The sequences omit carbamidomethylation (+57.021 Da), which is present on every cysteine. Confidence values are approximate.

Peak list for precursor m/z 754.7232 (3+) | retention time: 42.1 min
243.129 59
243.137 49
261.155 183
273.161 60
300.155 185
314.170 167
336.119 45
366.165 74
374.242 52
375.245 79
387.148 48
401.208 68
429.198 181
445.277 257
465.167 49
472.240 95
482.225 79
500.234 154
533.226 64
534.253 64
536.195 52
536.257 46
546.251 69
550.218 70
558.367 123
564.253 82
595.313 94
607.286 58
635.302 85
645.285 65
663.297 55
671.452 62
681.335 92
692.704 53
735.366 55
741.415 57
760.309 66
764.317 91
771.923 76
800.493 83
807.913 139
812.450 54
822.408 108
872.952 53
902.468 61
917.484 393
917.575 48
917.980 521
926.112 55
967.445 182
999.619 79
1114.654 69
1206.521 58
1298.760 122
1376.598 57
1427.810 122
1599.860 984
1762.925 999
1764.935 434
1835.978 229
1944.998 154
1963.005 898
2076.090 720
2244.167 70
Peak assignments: y2 at 261.155, b3 at 300.155, LEA internal at 314.170, YGD internal at 336.119, y3 at 374.242, b4 at 429.198, y4 at 445.277, a5 at 472.240, b5-18 at 482.225, b5 at 500.234, y5 at 558.367, a6 at 635.302, b6-18 at 645.285, b6 at 663.297, y6 at 671.452, y19(3+) at 692.704, y14(2+) at 771.923, y7 at 800.493, y16-18(2+) at 872.952, y17(2+) at 917.484, y17(2+) M+1 at 917.980, y9 at 999.619, y10 at 1114.654, y12 at 1298.760, y13 at 1427.810, y15 at 1599.860, y16 at 1762.925, y18-18 at 1944.998, y18 at 1963.005, y19 at 2076.090
Assignment: GELEAYGDELADKAEILALNK
Estimated confidence: 0.99
Mods: none; Formula: C99H160N24O36; Backbone bonds with an ion: 16 of 20; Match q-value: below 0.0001; Species: Caulobacter vibrioides

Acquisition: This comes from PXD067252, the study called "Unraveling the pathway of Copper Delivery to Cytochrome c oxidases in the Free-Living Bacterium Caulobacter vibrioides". The biological material was derived from Caulobacter vibrioides NA1000. Digestion of the proteins employed trypsin. Note that the instrument was timsTOF Pro.